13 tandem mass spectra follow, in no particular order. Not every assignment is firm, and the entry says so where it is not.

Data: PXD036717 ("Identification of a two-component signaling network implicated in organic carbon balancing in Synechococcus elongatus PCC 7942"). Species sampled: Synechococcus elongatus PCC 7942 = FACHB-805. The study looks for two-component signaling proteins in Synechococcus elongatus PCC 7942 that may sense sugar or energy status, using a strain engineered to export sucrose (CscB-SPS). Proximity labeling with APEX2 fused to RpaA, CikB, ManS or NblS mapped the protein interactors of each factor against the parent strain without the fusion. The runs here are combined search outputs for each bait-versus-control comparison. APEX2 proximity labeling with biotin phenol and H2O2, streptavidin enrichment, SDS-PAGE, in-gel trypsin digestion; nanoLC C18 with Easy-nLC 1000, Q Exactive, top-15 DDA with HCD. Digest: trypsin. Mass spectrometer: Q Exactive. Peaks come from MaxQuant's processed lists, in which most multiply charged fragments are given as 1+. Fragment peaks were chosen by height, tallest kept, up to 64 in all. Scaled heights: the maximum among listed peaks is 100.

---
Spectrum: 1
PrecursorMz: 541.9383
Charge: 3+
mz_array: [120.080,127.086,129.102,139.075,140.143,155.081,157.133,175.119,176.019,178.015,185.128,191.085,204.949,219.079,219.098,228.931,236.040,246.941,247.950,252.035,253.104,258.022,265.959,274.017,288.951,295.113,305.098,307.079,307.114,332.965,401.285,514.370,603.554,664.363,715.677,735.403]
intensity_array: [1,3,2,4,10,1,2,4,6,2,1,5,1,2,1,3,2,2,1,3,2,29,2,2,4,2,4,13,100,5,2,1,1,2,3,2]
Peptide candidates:
- M(ox)AAC(cam)LRDM(ox)EIILR 90%
Mass error: -0.7 ppm; Backbone bonds with an ion: 4 of 12
Ion assignments: [(175.119, "y(1)+"), (401.285, "y(3)+"), (514.370, "y(4)+"), (219.079, "b(2)+"), (155.081, "b(2)-CH4SO+"), (191.085, "a(2)+")]

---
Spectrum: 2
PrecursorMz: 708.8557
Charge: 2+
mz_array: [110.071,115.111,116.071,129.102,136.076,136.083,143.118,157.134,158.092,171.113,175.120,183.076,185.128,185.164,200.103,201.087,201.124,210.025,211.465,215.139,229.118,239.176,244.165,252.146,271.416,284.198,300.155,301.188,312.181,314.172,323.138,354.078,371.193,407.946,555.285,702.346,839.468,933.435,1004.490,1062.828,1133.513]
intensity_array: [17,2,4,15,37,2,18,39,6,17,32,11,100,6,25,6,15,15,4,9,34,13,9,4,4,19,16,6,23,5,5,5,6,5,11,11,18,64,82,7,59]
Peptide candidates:
- LAVEAGSSFGWHR 99%
Mass error: +1.6 ppm; Backbone bonds with an ion: 7 of 12; Taxon: Synechococcus elongatus
Ion assignments: [(175.120, "y(1)+"), (312.181, "y(2)+"), (555.285, "y(4)+"), (702.346, "y(5)+"), (933.435, "y(8)+"), (1133.513, "y(10)+"), (185.128, "b(2)+"), (284.198, "b(3)+"), (158.092, "y(1)-NH3+"), (157.134, "a(2)+"), (143.118, "int AV-CO"), (171.113, "int AV"), (183.076, "int EA-H2O"), (201.087, "int EA"), (201.124, "int VE-CO"), (229.118, "int VE"), (300.155, "int AVE"), (371.193, "int AVEA"), (110.071, "immonium H")]

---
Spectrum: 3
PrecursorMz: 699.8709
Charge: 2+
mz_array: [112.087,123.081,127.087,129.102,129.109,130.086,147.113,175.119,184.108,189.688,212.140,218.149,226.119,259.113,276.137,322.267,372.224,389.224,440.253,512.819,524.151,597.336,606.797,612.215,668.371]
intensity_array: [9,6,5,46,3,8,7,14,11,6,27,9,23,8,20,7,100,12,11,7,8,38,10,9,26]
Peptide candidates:
- M(ox)KLDNLAPQPGAK 99%
Mass error: -4.6 ppm; Backbone bonds with an ion: 7 of 12; Taxon: Synechococcus elongatus
Ion assignments: [(147.113, "y(1)+"), (218.149, "y(2)+"), (372.224, "y(4)+"), (597.336, "y(6)+"), (668.371, "y(7)+"), (276.137, "b(2)+"), (389.224, "b(3)+"), (129.102, "y(1)-H2O+"), (130.086, "y(1)-NH3+"), (212.140, "b(2)-CH4SO+"), (259.113, "b(2)-NH3+"), (440.253, "b(4)-CH4SO+"), (226.119, "int PQ")]

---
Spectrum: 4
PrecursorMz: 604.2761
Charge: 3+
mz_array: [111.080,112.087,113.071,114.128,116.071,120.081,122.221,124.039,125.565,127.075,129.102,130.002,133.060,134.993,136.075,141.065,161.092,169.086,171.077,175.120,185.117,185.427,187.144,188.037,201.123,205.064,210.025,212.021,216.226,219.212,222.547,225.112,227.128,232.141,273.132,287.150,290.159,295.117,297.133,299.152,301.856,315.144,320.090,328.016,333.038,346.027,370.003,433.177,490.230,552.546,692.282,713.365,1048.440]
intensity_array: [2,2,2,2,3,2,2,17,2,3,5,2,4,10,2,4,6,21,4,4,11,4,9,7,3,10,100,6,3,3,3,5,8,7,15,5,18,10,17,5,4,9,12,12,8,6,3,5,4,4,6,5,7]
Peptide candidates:
- GM(ox)DITIVTSANSDEEGR 90%
Mass error: +0.8 ppm; Backbone bonds with an ion: 7 of 16; Taxon: Synechococcus elongatus
Ion assignments: [(175.120, "y(1)+"), (232.141, "y(2)+"), (490.230, "y(4)+"), (692.282, "y(6)+"), (205.064, "b(2)+"), (320.090, "b(3)+"), (433.177, "b(4)+"), (141.065, "b(2)-CH4SO+"), (112.087, "immonium R-NH3")]

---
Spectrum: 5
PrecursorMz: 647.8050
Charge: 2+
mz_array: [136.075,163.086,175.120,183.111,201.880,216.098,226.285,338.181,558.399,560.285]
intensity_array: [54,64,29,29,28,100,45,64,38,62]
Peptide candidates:
- SQLEQQGADYR 90%
Mass error: +0.4 ppm; Backbone bonds with an ion: 3 of 10; Taxon: Synechococcus elongatus
Ion assignments: [(175.120, "y(1)+"), (338.181, "y(2)+"), (216.098, "b(2)+"), (136.075, "immonium Y")]

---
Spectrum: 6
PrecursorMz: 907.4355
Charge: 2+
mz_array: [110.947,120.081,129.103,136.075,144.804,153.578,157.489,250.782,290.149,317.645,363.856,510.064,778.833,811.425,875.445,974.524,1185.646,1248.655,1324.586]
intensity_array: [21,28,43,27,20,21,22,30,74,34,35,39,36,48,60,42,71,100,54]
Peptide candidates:
- FAAM(ox)EPIYPSQVAAM(ox)R 60%
Ion assignments: [(875.445, "y(8)+"), (1248.655, "y(11)+"), (290.149, "b(3)+"), (120.081, "immonium F"), (136.075, "immonium Y")]

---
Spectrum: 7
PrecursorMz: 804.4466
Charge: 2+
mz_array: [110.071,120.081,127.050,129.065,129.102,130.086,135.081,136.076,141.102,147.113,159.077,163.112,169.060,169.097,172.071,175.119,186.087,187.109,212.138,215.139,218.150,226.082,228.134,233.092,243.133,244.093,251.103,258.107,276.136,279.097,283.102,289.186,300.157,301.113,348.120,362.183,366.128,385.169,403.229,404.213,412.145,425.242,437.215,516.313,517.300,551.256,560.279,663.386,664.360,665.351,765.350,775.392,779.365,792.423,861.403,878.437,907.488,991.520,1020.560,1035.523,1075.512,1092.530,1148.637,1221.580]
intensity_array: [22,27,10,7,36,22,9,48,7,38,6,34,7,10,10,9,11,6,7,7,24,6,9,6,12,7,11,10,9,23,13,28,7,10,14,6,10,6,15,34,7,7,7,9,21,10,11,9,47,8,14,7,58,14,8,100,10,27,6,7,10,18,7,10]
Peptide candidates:
- KM(ox)LAQLAVLDSAGFK 90%
Mass error: +2.1 ppm; Backbone bonds with an ion: 5 of 14; Taxon: Synechococcus elongatus
Ion assignments: [(147.113, "y(1)+"), (907.488, "y(9)+"), (1020.560, "y(10)+"), (1148.637, "y(11)+"), (276.136, "b(2)+"), (129.102, "y(1)-H2O+"), (130.086, "y(1)-NH3+"), (212.138, "b(2)-CH4SO+"), (120.081, "immonium F")]

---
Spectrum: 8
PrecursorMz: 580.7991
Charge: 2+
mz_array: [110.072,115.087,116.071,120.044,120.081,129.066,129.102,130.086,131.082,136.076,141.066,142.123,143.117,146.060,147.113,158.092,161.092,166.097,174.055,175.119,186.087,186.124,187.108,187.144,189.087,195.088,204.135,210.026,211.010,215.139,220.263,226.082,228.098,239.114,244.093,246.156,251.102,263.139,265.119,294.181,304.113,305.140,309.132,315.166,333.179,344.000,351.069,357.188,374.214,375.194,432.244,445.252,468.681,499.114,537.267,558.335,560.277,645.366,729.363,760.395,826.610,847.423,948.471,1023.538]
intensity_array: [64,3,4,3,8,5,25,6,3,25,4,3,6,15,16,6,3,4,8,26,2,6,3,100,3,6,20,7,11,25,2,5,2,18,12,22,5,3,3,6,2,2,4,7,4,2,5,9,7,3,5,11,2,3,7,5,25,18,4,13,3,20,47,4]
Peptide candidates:
- HTYVIDVEGK 99%
Mass error: -3.2 ppm; Backbone bonds with an ion: 6 of 9; Taxon: Synechococcus elongatus
Ion assignments: [(147.113, "y(1)+"), (204.135, "y(2)+"), (333.179, "y(3)+"), (432.244, "y(4)+"), (1023.538, "y(9)+"), (239.114, "b(2)+"), (729.363, "b(6)+"), (129.102, "y(1)-H2O+"), (130.086, "y(1)-NH3+"), (186.124, "y(2)-H2O+"), (187.108, "y(2)-NH3+"), (315.166, "y(3)-H2O+"), (110.072, "immonium H"), (136.076, "immonium Y")]

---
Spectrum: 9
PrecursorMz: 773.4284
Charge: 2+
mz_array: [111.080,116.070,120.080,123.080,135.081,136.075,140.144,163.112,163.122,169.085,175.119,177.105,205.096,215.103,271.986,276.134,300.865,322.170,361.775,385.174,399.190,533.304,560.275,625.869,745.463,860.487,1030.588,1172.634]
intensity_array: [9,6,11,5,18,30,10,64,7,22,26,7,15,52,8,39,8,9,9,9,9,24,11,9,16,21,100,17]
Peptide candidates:
- VDSTLGLDVIGTLSR 90%
Mass error: +0.8 ppm; Backbone bonds with an ion: 6 of 14; Taxon: Synechococcus elongatus
Ion assignments: [(175.119, "y(1)+"), (533.304, "y(5)+"), (745.463, "y(7)+"), (860.487, "y(8)+"), (1030.588, "y(10)+"), (215.103, "b(2)+"), (385.174, "b(4)-H2O+")]

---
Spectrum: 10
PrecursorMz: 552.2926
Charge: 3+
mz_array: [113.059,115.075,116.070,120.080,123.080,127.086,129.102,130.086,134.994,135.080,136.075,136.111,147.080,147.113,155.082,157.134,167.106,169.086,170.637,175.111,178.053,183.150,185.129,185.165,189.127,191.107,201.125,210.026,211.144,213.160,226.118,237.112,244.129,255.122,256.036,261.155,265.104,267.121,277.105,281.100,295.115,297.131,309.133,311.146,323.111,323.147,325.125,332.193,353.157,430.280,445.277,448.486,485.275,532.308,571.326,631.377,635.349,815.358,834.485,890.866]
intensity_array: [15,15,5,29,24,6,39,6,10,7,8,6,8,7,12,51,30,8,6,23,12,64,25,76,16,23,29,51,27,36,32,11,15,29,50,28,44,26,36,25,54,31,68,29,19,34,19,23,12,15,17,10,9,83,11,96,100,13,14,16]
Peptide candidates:
- ALQEADDAPIVSLANK 90%
Mass error: -0.8 ppm; Backbone bonds with an ion: 7 of 15
Ion assignments: [(147.113, "y(1)+"), (261.155, "y(2)+"), (332.193, "y(3)+"), (445.277, "y(4)+"), (532.308, "y(5)+"), (631.377, "y(6)+"), (185.129, "b(2)+"), (129.102, "y(1)-H2O+"), (130.086, "y(1)-NH3+"), (244.129, "y(2)-NH3+"), (157.134, "a(2)+")]

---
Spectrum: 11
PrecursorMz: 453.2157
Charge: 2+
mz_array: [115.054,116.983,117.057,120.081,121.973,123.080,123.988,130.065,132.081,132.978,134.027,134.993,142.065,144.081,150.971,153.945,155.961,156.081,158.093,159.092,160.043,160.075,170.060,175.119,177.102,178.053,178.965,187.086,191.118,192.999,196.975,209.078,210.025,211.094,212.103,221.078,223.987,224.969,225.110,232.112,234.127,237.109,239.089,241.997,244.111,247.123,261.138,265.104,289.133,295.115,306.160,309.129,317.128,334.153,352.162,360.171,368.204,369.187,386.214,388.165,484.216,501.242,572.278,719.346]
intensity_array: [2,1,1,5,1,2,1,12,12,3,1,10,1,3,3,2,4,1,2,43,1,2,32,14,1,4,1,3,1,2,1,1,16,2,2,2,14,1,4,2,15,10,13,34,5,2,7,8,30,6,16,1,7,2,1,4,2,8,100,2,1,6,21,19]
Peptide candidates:
- WFADPNR 99%
Mass error: -2.5 ppm; Backbone bonds with an ion: 5 of 6; Taxon: Synechococcus elongatus
Ion assignments: [(175.119, "y(1)+"), (386.214, "y(3)+"), (501.242, "y(4)+"), (572.278, "y(5)+"), (719.346, "y(6)+"), (334.153, "b(2)+"), (158.093, "y(1)-NH3+"), (368.204, "y(3)-H2O+"), (369.187, "y(3)-NH3+"), (484.216, "y(4)-NH3+"), (306.160, "a(2)+"), (212.103, "int PN"), (120.081, "immonium F"), (159.092, "immonium W")]

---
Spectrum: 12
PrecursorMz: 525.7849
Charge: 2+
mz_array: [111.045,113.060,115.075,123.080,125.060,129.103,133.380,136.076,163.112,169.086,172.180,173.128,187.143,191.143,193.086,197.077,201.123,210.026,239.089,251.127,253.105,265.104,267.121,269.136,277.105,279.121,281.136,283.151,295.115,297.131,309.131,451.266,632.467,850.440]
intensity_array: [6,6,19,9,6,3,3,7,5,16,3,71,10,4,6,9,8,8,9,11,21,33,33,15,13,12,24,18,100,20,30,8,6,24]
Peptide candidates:
- SLGNLDYIR 85%
Mass error: +4.5 ppm; Backbone bonds with an ion: 2 of 8; Taxon: Synechococcus elongatus
Ion assignments: [(451.266, "y(3)+"), (850.440, "y(7)+"), (201.123, "b(2)+"), (173.128, "a(2)+"), (136.076, "immonium Y")]

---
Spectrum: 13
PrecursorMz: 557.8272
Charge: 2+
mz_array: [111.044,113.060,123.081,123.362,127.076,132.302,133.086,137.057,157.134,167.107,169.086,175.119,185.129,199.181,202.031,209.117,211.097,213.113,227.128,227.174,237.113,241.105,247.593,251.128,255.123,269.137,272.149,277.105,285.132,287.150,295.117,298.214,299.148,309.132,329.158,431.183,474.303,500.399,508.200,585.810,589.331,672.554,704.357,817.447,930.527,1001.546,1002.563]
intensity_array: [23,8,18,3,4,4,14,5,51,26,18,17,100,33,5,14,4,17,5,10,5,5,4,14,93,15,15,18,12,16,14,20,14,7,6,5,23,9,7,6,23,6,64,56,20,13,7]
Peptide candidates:
- IAIIDDSIVR 99%
Mass error: +0.4 ppm; Backbone bonds with an ion: 6 of 9; Taxon: Synechococcus elongatus
Ion assignments: [(175.119, "y(1)+"), (474.303, "y(4)+"), (589.331, "y(5)+"), (704.357, "y(6)+"), (817.447, "y(7)+"), (930.527, "y(8)+"), (185.129, "b(2)+"), (298.214, "b(3)+"), (157.134, "a(2)+"), (199.181, "int II-CO"), (227.174, "int II")]